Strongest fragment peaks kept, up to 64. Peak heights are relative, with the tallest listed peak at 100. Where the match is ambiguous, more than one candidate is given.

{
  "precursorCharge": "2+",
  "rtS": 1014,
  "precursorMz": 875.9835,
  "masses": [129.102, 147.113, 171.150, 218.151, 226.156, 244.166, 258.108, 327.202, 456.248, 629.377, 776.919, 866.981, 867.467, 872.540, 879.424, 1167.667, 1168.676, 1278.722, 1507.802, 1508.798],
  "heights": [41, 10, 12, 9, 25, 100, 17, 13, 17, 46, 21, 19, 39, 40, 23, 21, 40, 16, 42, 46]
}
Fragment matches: {"y1-H2O": 129.102, "y1": 147.113, "a2": 171.150, "y2-H2O": 226.156, "y2": 244.166, "internal QE": 258.108, "b3": 327.202, "b4": 456.248, "internal PKFQK": 629.377, "y13 2+": 776.919, "p-H2O 2+": 866.981, "p-NH3 2+": 867.467, "y7": 872.540, "b8": 879.424, "y10": 1167.667, "b13": 1507.802, "b13 13C": 1508.798}
Putative IDs:
- VVQEQGTHPKFQKPK, high, 99%
Modified residues: none | Calculated mass: 1749.9526 Da | Mass error: -0.1 ppm | Matched intensity: 89% | Bonds covered: 7 of 14 | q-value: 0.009 | Source protein: Myosin-9 (Myh9, Q8VDD5) | Residues whose order the peaks leave open: G6-H8, P9-K13

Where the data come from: Sample species: Mus musculus. The sample: strain: C2C12; material: myoblast cell protein extract; treatment: biotinylated lnc-GD2H RNA pulldown; extract: streptavidin RNA pulldown, excised gel band. The proteins underwent trypsin digestion. Instrument for these spectra: Q Exactive.